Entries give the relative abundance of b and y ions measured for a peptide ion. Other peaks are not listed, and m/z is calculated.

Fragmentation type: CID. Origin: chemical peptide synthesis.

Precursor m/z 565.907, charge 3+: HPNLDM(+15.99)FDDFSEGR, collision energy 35
-----
pico m/z 175.119, int. 4 [y(1)+]
pico m/z 224.611, int. 4 [y(4)++]
pico m/z 231.627, int. 9 [b(4)++]
pico m/z 232.140, int. 14 [y(2)+]
pico m/z 235.119, int. 16 [b(2)+]
pico m/z 289.140, int. 6 [b(5)++]
pico m/z 298.145, int. 13 [y(5)++]
pico m/z 349.162, int. 6 [b(3)+]
pico m/z 355.659, int. 6 [y(6)++]
pico m/z 361.183, int. 31 [y(3)+]
pico m/z 362.658, int. 25 [b(6)++]
pico m/z 413.172, int. 13 [y(7)++]
pico m/z 436.192, int. 32 [b(7)++]
pico m/z 448.215, int. 100 [y(4)+]
pico m/z 462.246, int. 13 [b(4)+]
pico m/z 486.707, int. 16 [y(8)++]
pico m/z 493.705, int. 81 [b(8)++]
pico m/z 551.219, int. 69 [b(9)++]
pico m/z 560.224, int. 70 [y(9)++]
pico m/z 577.273, int. 10 [b(5)+]
pico m/z 595.283, int. 40 [y(5)+]
pico m/z 617.738, int. 8 [y(10)++]
pico m/z 624.753, int. 45 [b(10)++]
pico m/z 668.269, int. 39 [b(11)++]
pico m/z 674.280, int. 5 [y(11)++]
pico m/z 710.310, int. 47 [y(6)+]
pico m/z 724.308, int. 52 [b(6)+]
pico m/z 731.301, int. 71 [y(12)++]
pico m/z 732.790, int. 6 [b(12)++]
pico m/z 761.301, int. 9 [b(13)++]
pico m/z 779.828, int. 3 [y(13)++]
pico m/z 825.337, int. 22 [y(7)+]
pico m/z 871.377, int. 10 [b(7)+]
pico m/z 972.406, int. 4 [y(8)+]
pico m/z 986.404, int. 14 [b(8)+]
pico m/z 1101.431, int. 14 [b(9)+]
-----

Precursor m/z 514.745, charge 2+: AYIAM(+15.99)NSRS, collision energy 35
-----
pico m/z 232.117, int. 1 [y(4)++]
pico m/z 235.108, int. 39 [b(2)+]
pico m/z 262.151, int. 6 [y(2)+]
pico m/z 305.634, int. 3 [y(5)++]
pico m/z 348.192, int. 27 [b(3)+]
pico m/z 349.183, int. 11 [y(3)+]
pico m/z 397.695, int. 78 [y(7)++]
pico m/z 419.229, int. 14 [b(4)+]
pico m/z 462.224, int. 74 [b(8)++]
pico m/z 463.226, int. 25 [y(4)+]
pico m/z 479.227, int. 7 [y(8)++]
pico m/z 566.264, int. 9 [b(5)+]
pico m/z 610.261, int. 28 [y(5)+]
pico m/z 680.307, int. 6 [b(6)+]
pico m/z 681.298, int. 100 [y(6)+]
pico m/z 767.339, int. 5 [b(7)+]
pico m/z 794.383, int. 51 [y(7)+]
-----

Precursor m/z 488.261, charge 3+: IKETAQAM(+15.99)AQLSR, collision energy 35
-----
pico m/z 175.119, int. 7 [y(1)+]
pico m/z 242.186, int. 16 [b(2)+]
pico m/z 252.150, int. 3 [y(4)++]
pico m/z 262.151, int. 34 [y(2)+]
pico m/z 287.669, int. 8 [y(5)++]
pico m/z 336.190, int. 11 [b(6)++]
pico m/z 361.187, int. 29 [y(6)++]
pico m/z 371.229, int. 17 [b(3)+]
pico m/z 375.235, int. 62 [y(3)+]
pico m/z 396.705, int. 76 [y(7)++]
pico m/z 445.226, int. 35 [b(8)++]
pico m/z 460.735, int. 40 [y(8)++]
pico m/z 472.277, int. 25 [b(4)+]
pico m/z 480.745, int. 10 [b(9)++]
pico m/z 496.253, int. 10 [y(9)++]
pico m/z 503.294, int. 56 [y(4)+]
pico m/z 543.314, int. 20 [b(5)+]
pico m/z 544.774, int. 27 [b(10)++]
pico m/z 546.777, int. 13 [y(10)++]
pico m/z 574.331, int. 100 [y(5)+]
pico m/z 601.316, int. 18 [b(11)++]
pico m/z 611.298, int. 30 [y(11)++]
pico m/z 644.832, int. 4 [b(12)++]
pico m/z 671.372, int. 36 [b(6)+]
pico m/z 675.346, int. 25 [y(12)++]
pico m/z 721.366, int. 35 [y(6)+]
pico m/z 742.409, int. 20 [b(7)+]
pico m/z 792.403, int. 28 [y(7)+]
pico m/z 889.445, int. 7 [b(8)+]
pico m/z 960.482, int. 6 [b(9)+]
-----

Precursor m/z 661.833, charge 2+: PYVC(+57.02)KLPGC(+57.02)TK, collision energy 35
-----
pico m/z 248.160, int. 2 [y(2)+]
pico m/z 261.123, int. 22 [b(2)+]
pico m/z 360.192, int. 11 [b(3)+]
pico m/z 402.226, int. 2 [y(7)++]
pico m/z 408.191, int. 4 [y(3)+]
pico m/z 429.731, int. 2 [b(7)++]
pico m/z 465.213, int. 6 [y(4)+]
pico m/z 482.241, int. 6 [y(8)++]
pico m/z 520.222, int. 11 [b(4)+]
pico m/z 531.775, int. 31 [y(9)++]
pico m/z 538.257, int. 1 [b(9)++]
pico m/z 562.265, int. 100 [y(5)+]
pico m/z 588.781, int. 3 [b(10)++]
pico m/z 613.307, int. 24 [y(10)++]
pico m/z 648.317, int. 15 [b(5)+]
pico m/z 675.349, int. 32 [y(6)+]
pico m/z 761.401, int. 42 [b(6)+]
pico m/z 803.444, int. 24 [y(7)+]
pico m/z 858.454, int. 2 [b(7)+]
pico m/z 915.476, int. 1 [b(8)+]
pico m/z 963.475, int. 45 [y(8)+]
pico m/z 1062.543, int. 31 [y(9)+]
pico m/z 1075.506, int. 5 [b(9)+]
pico m/z 1176.554, int. 3 [b(10)+]
pico m/z 1225.607, int. 3 [y(10)+]
-----

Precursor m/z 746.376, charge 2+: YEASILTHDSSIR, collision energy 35
-----
pico m/z 293.113, int. 16 [b(2)+]
pico m/z 357.680, int. 3 [y(6)++]
pico m/z 364.150, int. 13 [b(3)+]
pico m/z 375.235, int. 3 [y(3)+]
pico m/z 408.204, int. 2 [y(7)++]
pico m/z 451.182, int. 5 [b(4)+]
pico m/z 462.267, int. 32 [y(4)+]
pico m/z 464.746, int. 5 [y(8)++]
pico m/z 521.288, int. 5 [y(9)++]
pico m/z 559.262, int. 1 [b(10)++]
pico m/z 564.266, int. 14 [b(5)+]
pico m/z 577.294, int. 24 [y(5)+]
pico m/z 600.323, int. 57 [y(11)++]
pico m/z 659.320, int. 6 [b(12)++]
pico m/z 664.844, int. 9 [y(12)++]
pico m/z 677.350, int. 3 [b(6)+]
pico m/z 714.353, int. 77 [y(6)+]
pico m/z 778.398, int. 1 [b(7)+]
pico m/z 815.401, int. 86 [y(7)+]
pico m/z 915.457, int. 7 [b(8)+]
pico m/z 928.485, int. 100 [y(8)+]
pico m/z 1030.484, int. 22 [b(9)+]
pico m/z 1041.569, int. 19 [y(9)+]
pico m/z 1117.516, int. 3 [b(10)+]
pico m/z 1128.601, int. 12 [y(10)+]
pico m/z 1199.638, int. 13 [y(11)+]
pico m/z 1204.548, int. 2 [b(11)+]
pico m/z 1317.632, int. 4 [b(12)+]
-----

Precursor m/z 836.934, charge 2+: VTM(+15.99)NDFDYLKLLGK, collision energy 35
-----
pico m/z 317.218, int. 22 [y(3)+]
pico m/z 348.159, int. 5 [b(3)+]
pico m/z 417.776, int. 3 [y(7)++]
pico m/z 430.302, int. 53 [y(4)+]
pico m/z 462.202, int. 3 [b(4)+]
pico m/z 475.289, int. 3 [y(8)++]
pico m/z 548.824, int. 2 [y(9)++]
pico m/z 558.397, int. 9 [y(5)+]
pico m/z 577.229, int. 5 [b(5)+]
pico m/z 606.337, int. 7 [y(10)++]
pico m/z 622.287, int. 6 [b(10)++]
pico m/z 663.359, int. 4 [y(11)++]
pico m/z 671.481, int. 29 [y(6)+]
pico m/z 678.829, int. 10 [b(11)++]
pico m/z 724.297, int. 14 [b(6)+]
pico m/z 735.371, int. 10 [b(12)++]
pico m/z 736.876, int. 100 [y(12)++]
pico m/z 763.882, int. 20 [b(13)++]
pico m/z 787.400, int. 98 [y(13)++]
pico m/z 839.324, int. 2 [b(7)+]
pico m/z 949.572, int. 23 [y(8)+]
pico m/z 1002.387, int. 10 [b(8)+]
pico m/z 1096.640, int. 4 [y(9)+]
pico m/z 1115.471, int. 5 [b(9)+]
pico m/z 1211.667, int. 23 [y(10)+]
pico m/z 1243.566, int. 32 [b(10)+]
pico m/z 1325.710, int. 39 [y(11)+]
pico m/z 1356.650, int. 20 [b(11)+]
pico m/z 1469.734, int. 43 [b(12)+]
pico m/z 1472.745, int. 8 [y(12)+]
pico m/z 1526.756, int. 14 [b(13)+]
-----